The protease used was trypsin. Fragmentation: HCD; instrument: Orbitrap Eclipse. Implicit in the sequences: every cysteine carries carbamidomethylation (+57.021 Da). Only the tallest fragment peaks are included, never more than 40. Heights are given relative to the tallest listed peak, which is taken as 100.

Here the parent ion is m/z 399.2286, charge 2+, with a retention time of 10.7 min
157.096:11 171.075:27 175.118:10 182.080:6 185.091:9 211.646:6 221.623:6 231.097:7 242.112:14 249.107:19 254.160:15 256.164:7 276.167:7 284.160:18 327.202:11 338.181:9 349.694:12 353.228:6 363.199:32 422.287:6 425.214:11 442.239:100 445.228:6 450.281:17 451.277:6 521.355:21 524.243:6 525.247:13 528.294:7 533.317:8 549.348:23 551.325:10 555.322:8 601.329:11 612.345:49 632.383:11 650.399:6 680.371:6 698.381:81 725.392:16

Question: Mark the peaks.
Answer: y2-H2O+ at 231.097 | y2+ at 249.107 | y6++ at 349.694 | b3+ at 353.228 | a4+ at 422.287 | y4+ at 445.228 | b4+ at 450.281 | a5+ at 521.355 | b5+ at 549.348 | internal-PRPVT at 551.325 | y5+ at 601.329 | b6-H2O+ at 632.383 | b6+ at 650.399 | y6-H2O+ at 680.371 | y6+ at 698.381

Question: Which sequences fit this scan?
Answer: {"VPRPVTE": "99%"}

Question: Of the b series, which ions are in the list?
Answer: b3, b4, b5 and b6.